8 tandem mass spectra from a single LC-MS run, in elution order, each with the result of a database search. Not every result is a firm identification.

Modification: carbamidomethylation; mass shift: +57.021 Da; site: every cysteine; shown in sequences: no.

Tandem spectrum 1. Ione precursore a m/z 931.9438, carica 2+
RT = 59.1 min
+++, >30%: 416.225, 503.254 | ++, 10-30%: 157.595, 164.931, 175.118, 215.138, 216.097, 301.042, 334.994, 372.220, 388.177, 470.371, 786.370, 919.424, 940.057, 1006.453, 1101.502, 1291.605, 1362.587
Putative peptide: LTTNAAGDLSPTW[Dioxidation]SPSGR 40%
Marked peaks: 175.118: y1 | 416.225: y4 | 503.254: y5 | 919.424: y8 | 1006.453: y9 | 215.138: b2 | 216.097: TN internal

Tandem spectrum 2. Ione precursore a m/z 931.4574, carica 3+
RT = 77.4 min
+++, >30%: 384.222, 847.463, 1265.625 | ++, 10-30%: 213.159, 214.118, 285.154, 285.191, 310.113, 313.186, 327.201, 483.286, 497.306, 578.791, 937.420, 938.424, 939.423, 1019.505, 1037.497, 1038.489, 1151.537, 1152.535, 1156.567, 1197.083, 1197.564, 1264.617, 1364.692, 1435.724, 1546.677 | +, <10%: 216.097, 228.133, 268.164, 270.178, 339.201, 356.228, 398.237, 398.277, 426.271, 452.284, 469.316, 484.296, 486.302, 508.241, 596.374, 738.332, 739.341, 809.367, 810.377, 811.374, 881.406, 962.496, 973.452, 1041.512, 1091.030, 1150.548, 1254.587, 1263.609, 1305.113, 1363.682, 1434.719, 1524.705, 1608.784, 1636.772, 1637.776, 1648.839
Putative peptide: unassigned

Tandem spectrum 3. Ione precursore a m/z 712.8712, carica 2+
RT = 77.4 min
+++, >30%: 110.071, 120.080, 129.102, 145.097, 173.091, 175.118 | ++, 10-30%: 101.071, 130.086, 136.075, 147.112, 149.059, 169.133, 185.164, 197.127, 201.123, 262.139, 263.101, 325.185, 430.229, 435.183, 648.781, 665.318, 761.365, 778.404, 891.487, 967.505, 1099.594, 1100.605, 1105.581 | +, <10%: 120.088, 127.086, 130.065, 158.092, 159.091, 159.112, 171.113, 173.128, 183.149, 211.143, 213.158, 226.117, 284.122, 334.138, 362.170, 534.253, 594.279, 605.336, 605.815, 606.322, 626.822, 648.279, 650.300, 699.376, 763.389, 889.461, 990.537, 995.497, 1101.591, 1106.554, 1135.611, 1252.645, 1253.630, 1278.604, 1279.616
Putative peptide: TAFDVILAAAPADK + a sodium ion in place of a proton (+21.982 Da) (site open) 90%
Marked peaks: 147.112: y1 | 284.122: y2 | 594.279: y6 | 665.318: y7 | 778.404: y8 | 891.487: y9 | 1105.581: y11 | 1252.645: y12 | 626.822: y12²⁺ | 173.091: b2 | 435.183: b4 | 534.253: b5 | 129.102: y1-H2O | 130.086: y1-NH3 | 145.097: a2 | 334.138: AFD internal | 362.170: FDV internal | 120.080: imm. F

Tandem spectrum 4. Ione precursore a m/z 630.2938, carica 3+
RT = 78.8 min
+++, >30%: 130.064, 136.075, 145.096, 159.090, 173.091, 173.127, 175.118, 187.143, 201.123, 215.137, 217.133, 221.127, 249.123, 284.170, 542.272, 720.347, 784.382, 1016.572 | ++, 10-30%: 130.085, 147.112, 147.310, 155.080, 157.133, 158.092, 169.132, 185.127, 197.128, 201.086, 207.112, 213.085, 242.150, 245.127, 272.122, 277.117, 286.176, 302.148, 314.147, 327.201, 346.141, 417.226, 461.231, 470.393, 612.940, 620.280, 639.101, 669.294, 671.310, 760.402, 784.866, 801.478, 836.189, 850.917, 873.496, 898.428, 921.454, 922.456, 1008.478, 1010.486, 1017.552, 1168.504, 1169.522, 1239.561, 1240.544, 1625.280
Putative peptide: ATFESLACSHIEGYFR picked at isotope +1 99%
Explained intensity: 32%
Cleavages seen: 9 of 15
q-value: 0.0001
Marked peaks: 175.118: y1 | 542.272: y4 | 671.310: y5 | 921.454: y7 | 461.231: y7²⁺ | 1008.478: y8 | 1168.504: y9 | 1239.561: y10 | 620.280: y10²⁺ | 784.866: y13²⁺ | 173.091: b2 | 720.347: b7 | 158.092: y1-NH3 | 155.080: b2-H2O | 302.148: b3-H2O | 145.096: a2 | 136.075: imm. Y | 922.456: y7+i

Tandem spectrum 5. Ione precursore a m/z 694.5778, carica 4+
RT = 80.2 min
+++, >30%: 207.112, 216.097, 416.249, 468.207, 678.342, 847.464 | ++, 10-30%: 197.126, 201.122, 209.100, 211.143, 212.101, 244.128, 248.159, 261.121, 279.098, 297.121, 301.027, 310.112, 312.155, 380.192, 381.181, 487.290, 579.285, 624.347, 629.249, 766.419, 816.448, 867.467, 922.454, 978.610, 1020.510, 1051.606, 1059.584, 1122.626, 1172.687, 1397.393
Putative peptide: AYPPASDPIYDDCWAALTAAHAPATK picked at isotope +2 90%
Explained intensity: 39%
Cleavages seen: 7 of 25
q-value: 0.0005
Marked peaks: 248.159: y2 | 416.249: y4 | 487.290: y5 | 624.347: y6 | 766.419: y8 | 867.467: y9 | 1122.626: y12 | 207.112: a2 | 244.128: TAA internal | 468.207: PPASD internal

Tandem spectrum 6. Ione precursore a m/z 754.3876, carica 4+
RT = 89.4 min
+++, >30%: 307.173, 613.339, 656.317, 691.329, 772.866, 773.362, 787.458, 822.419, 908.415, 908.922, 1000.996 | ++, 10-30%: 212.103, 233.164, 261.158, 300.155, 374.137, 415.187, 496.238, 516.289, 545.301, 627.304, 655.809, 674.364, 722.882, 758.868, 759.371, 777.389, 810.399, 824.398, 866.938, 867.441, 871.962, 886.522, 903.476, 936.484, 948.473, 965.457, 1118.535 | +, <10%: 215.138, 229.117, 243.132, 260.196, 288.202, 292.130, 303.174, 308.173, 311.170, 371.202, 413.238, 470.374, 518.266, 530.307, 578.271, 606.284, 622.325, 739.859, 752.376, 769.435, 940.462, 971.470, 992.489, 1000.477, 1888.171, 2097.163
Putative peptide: RTSTVHGHDYVGAYVGDLAQVIDLDAIK picked at isotope +1 90%
Explained intensity: 41%
Cleavages seen: 12 of 27
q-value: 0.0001
Marked peaks: 260.196: y2 | 674.364: y6 | 787.458: y7 | 886.522: y8 | 545.301: b5 | 496.238: b9²⁺ | 627.304: b11²⁺ | 655.809: b12²⁺ | 691.329: b13²⁺ | 772.866: b14²⁺ | 908.415: b17²⁺ | 1000.477: b19²⁺ | 769.435: y7-H2O | 871.962: y17-H2O²⁺ | 292.130: GAY internal | 300.155: DLA internal | 413.238: LDAI internal | 656.317: b12²⁺+i | 773.362: b14²⁺+i | 908.922: b17²⁺+i

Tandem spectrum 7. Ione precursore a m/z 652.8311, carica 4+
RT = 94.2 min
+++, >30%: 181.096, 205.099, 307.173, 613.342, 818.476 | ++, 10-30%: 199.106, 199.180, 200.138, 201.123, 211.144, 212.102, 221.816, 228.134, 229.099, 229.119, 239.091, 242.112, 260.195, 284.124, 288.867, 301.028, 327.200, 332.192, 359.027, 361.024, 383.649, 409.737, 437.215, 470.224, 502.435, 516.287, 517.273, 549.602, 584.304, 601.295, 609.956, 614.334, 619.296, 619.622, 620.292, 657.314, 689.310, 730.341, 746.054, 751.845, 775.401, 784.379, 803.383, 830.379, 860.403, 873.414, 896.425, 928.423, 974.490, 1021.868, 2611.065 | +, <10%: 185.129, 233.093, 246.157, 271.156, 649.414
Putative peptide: EHHDGLIALSGCLSGEIPYLIGQK picked at isotope +1 60%
Marked peaks: 332.192: y3 | 818.476: y7 | 409.737: y7²⁺ | 689.310: b6 | 873.414: b8 | 437.215: b8²⁺ | 784.379: b7-H2O

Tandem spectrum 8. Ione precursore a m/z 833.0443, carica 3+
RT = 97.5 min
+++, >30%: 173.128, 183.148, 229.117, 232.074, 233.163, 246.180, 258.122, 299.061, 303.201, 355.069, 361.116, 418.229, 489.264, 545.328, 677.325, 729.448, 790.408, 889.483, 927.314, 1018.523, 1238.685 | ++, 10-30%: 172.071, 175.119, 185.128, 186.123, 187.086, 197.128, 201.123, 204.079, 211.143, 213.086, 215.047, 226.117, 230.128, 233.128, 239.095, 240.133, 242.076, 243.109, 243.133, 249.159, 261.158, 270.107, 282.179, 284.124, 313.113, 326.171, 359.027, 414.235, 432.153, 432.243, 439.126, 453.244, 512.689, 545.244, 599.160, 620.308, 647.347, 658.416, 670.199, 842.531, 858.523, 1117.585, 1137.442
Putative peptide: AWACCYDPLAGNVEVLGMAGDVK picked at isotope +1 80%; else AWACCYDPLAGN[Deamidated]VEVLGMAGDVK 20%
Marked peaks (top candidate): 246.180: y2 | 418.229: y4 | 489.264: y5 | 620.308: y6 | 677.325: y7 | 790.408: y8 | 889.483: y9 | 1018.523: y10 | 1117.585: y11 | 258.122: b2 | 927.314: b7 | 1137.442: b9 | 230.128: a2 | 243.109: AGN internal | 282.179: PLA internal | 326.171: DPL internal | 439.126: CYD internal | 453.244: PLAGN internal | 599.160: CCYD internal

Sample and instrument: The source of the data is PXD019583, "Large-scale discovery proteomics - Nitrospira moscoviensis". organism=Nitrospira moscoviensis. The sample: run type: fraction series; strain: M-1; genome: NZ_CP011801.1; material: cells; medium: NOB mineral salts medium with nitrite; setting: membrane bioreactor, steady state; extract: soluble protein fraction, high pH reversed-phase fractionated; fraction: high pH fraction 6. Protease used: trypsin. Mass spectrometer: Q Exactive.